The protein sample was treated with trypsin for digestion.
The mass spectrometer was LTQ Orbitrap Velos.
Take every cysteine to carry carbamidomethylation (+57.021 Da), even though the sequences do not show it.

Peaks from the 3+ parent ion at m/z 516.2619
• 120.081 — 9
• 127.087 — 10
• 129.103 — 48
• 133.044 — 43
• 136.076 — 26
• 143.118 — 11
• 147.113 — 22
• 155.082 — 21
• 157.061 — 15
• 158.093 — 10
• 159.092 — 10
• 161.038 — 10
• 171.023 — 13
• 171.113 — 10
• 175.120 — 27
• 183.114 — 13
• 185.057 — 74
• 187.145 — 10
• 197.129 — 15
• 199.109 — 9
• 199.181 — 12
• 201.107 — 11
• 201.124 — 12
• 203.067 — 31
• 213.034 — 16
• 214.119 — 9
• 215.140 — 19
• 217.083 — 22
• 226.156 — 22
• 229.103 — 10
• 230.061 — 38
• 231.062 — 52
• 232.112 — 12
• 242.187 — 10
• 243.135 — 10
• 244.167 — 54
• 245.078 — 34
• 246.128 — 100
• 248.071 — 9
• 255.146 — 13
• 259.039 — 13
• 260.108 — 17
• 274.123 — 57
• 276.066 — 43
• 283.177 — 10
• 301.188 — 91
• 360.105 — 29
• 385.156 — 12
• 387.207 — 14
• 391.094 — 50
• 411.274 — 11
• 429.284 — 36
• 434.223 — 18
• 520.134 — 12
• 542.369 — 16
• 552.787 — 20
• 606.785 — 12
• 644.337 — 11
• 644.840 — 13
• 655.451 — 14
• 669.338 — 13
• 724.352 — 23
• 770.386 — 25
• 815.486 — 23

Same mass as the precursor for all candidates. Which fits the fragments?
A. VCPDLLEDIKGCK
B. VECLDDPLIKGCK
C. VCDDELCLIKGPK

C, that is, VCDDELCLIKGPK. Counting the matched b and y ions gives 4 for A, 3 for B and 10 for C.

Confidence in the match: almost certain
Marked peaks: 129.103 (y1-H2O) | 133.044 (imm(C(cam))) | 147.113 (y1) | 226.156 (y2-H2O) | 232.112 (a2) | 244.167 (y2) | 260.108 (b2) | 283.177 (y3-H2O) | 301.188 (y3) | 360.105 (internal DDE) | 387.207 (internal LCL) | 391.094 (internal CDD) | 411.274 (y4-H2O) | 429.284 (y4) | 520.134 (internal CDDE) | 542.369 (y5) | 644.337 (y11++) | 644.840 (y11++ M+1) | 655.451 (y6) | 724.352 (y12++) | 815.486 (y7)